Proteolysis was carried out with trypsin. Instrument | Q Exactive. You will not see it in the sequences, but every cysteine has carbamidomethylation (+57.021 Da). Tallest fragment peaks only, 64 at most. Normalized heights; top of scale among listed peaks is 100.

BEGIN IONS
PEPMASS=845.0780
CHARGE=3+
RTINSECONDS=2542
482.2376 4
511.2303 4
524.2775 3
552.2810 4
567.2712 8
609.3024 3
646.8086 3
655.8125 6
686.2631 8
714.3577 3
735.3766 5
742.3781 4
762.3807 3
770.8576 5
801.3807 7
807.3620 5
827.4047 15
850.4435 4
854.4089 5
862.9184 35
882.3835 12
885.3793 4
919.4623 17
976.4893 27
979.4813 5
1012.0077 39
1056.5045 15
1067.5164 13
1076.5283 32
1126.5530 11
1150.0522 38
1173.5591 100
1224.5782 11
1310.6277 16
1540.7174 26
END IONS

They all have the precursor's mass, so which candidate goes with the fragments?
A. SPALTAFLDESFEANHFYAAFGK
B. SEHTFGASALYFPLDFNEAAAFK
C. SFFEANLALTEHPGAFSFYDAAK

Chosen: C (SFFEANLALTEHPGAFSFYDAAK).

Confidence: very strong, 99%
Peak annotations:
567.2712 → y5
646.8086 → y12-H2O 2+
655.8125 → y12 2+
714.3577 → y6
770.8576 → y14 2+
801.3807 → y7
827.4047 → y15 2+
854.4089 → y16-NH3 2+
862.9184 → y16 2+
919.4623 → y17 2+
976.4893 → y18 2+
1012.0077 → y19 2+
1056.5045 → b19-H2O 2+
1067.5164 → y20-H2O 2+
1076.5283 → y20 2+
1150.0522 → y21 2+
1173.5591 → y11
1310.6277 → y12
1540.7174 → y14